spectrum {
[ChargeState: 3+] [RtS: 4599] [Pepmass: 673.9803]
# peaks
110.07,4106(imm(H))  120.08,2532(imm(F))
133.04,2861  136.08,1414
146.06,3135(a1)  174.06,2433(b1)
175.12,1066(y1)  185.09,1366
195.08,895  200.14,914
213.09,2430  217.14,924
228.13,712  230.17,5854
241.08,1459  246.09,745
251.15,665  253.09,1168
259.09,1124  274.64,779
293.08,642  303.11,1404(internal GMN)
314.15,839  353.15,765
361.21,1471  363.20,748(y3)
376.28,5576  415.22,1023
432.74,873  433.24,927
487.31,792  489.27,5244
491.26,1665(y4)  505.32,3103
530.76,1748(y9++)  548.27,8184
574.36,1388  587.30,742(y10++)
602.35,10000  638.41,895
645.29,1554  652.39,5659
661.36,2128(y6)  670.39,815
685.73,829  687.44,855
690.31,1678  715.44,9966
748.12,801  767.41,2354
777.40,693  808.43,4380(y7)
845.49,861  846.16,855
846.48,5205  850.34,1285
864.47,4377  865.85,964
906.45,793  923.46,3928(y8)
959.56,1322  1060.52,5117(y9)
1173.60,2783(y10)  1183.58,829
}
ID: [+42.0106]-MEEGMNILHDFGIQSTR
Est. probability: 98%
Modified residues: acetylation on the N-terminus; Calculated monoisotopic mass: 2018.9190 Da; Matched intensity: 26%; Backbone bonds with an ion: 9 of 16; Taxon: Mus musculus; Observed mass: 2018.919 Da

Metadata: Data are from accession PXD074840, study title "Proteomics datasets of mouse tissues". Sample species: Mus musculus. Recorded for this sample: strain: C57BL/6N; sex: male and female mixed in TMT set. Cleavage enzyme: trypsin. Data were collected with HCD fragmentation on Orbitrap Exploris 240.